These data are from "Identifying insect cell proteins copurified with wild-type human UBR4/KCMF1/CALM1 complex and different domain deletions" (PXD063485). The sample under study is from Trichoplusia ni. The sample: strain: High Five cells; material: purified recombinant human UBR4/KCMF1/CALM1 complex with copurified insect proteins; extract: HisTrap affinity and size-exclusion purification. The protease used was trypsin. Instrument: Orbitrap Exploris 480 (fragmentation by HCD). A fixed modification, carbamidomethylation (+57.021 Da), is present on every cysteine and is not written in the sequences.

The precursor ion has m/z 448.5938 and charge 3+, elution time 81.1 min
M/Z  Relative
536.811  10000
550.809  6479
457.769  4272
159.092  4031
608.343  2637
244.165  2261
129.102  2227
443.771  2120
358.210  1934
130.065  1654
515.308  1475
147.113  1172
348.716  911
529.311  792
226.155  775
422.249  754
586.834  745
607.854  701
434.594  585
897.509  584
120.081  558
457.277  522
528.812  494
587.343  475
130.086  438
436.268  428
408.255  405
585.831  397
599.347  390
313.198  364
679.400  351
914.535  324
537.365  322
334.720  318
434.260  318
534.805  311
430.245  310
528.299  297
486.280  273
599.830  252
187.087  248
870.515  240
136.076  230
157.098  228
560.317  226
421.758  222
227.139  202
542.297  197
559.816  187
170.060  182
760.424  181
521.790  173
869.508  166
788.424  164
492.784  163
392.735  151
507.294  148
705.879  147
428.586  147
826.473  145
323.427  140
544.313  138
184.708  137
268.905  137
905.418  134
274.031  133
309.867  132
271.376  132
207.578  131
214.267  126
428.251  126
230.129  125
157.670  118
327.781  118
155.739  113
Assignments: y1 147.113, y2 244.165, y3 430.245, b1 157.098, b2 313.198, b5²⁺ 348.716, b6²⁺ 422.249, b7 914.535, b7²⁺ 457.769, b8²⁺ 550.809, y1-NH3 130.086, y2-H2O 226.155, y2-NH3 227.139, y9-NH3²⁺ 585.831, b5-NH3 679.400, b6-NH3 826.473, b7-NH3 897.509, b8-NH3²⁺ 542.297, a1 129.102, F immonium 120.081, W immonium 159.092
Peptide call: (carb)-LRINRFAWPK 0.75; or other 0.25